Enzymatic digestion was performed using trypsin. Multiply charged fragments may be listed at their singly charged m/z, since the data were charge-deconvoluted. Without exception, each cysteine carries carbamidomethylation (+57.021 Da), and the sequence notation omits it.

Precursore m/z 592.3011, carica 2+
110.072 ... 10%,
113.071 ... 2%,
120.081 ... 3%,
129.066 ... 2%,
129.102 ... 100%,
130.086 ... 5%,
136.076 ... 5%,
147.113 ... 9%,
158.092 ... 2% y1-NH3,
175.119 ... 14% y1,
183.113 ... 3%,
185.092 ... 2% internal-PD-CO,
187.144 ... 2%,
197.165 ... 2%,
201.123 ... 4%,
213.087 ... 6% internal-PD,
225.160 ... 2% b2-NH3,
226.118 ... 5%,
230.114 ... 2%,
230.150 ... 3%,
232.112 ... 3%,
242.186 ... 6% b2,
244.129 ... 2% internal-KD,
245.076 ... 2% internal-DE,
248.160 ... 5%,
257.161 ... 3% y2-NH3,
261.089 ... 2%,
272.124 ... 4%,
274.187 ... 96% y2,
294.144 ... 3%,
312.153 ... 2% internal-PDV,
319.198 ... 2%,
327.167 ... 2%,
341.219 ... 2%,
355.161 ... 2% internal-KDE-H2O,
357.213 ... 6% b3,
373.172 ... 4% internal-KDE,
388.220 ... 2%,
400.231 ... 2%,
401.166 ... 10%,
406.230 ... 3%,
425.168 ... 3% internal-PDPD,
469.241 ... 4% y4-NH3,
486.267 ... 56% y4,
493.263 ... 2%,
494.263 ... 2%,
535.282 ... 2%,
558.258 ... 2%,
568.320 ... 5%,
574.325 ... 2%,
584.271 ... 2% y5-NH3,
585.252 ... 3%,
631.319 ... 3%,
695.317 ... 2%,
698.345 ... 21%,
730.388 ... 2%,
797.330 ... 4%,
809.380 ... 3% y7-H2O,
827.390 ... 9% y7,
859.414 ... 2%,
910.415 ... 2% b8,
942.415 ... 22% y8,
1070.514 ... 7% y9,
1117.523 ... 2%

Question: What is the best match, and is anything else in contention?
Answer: IKDEPDPDVR (0.99)

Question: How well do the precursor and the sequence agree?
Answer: Error -0.4 ppm vs. calculated m/z 592.3013.